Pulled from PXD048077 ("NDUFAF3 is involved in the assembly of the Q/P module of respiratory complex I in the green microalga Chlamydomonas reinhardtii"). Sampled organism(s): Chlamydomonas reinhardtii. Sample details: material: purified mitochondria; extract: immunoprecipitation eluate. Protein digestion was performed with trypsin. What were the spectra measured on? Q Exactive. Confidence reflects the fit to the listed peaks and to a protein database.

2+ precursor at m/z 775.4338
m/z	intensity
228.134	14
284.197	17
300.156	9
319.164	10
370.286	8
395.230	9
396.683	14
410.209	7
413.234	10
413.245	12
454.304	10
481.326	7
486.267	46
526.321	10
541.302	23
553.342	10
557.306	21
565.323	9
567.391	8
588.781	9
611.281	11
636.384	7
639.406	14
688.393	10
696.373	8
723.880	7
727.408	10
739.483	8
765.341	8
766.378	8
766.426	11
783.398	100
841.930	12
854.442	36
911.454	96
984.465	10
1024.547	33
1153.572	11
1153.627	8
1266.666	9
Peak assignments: 486.267 is y5 | 557.306 is y6 +A | 783.398 is y8 +PE | 854.442 is y9 +A | 911.454 is y10 +G | 1024.547 is y11 +I | 1153.572 is y12 +E | 1266.666 is y13 +L | 284.197 is b3 +LLG | 526.321 is b5 +LE | 639.406 is b6 +I | 766.378 is y8-NH3 | 766.426 is precursor-H2O++ | 300.156 is internal GLE
Candidate peptides:
#1 LLGLEIGAPEAGQGPK (0.99)
PTMs: none | Elemental formula: C69H116N18O22 | Theoretical neutral mass: 1548.8512 Da | Error: +1.2 ppm | Bond coverage: 8 of 15 | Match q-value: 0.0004 | Species: Chlamydomonas reinhardtii | Measured neutral mass: 1548.853 Da | Residues the ladder does not order: L1-G3, P9-E10, G12-K16